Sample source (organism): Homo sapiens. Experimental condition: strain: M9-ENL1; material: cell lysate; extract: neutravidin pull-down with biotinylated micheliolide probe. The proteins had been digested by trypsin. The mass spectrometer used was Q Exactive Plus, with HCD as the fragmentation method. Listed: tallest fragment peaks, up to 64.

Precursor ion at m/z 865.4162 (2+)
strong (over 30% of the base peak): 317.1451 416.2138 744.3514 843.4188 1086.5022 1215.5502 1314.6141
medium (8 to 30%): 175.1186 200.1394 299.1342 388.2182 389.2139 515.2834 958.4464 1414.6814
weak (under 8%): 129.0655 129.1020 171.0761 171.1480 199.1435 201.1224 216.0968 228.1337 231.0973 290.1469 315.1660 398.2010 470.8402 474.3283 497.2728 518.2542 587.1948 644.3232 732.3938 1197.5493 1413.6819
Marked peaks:
* 175.1186 = y1 +R
* 290.1469 = y2 +D
* 389.2139 = y3 +V
* 518.2542 = y4 +E
* 744.3514 = y6 +PE
* 843.4188 = y7 +V
* 958.4464 = y8 +D
* 1086.5022 = y9 +Q
* 1215.5502 = y10 +E
* 1314.6141 = y11 +V
* 1413.6819 = y12 +V
* 317.1451 = b3 +TSQ
* 416.2138 = b4 +V
* 515.2834 = b5 +V
* 644.3232 = b6 +E
* 171.0761 = b2-H2O
* 299.1342 = b3-H2O
* 398.2010 = b4-H2O
* 497.2728 = b5-H2O
* 388.2182 = a4
* 171.1480 = int VV-CO
* 199.1435 = int VV
* 200.1394 = int QV-CO
* 216.0968 = int SQ
* 228.1337 = int QV
* 315.1660 = int SQV
Top candidate: TSQVVEQDVPEEVDR [0.99]
Precursor error: +0.7 ppm
Matched intensity: 91%
Bonds covered: 11 of 14
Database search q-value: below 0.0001
Protein: Zinc fingers and homeoboxes protein 2 (ZHX2, Q9Y6X8)
Position in protein: 15-29
Observed mass: 1728.818 Da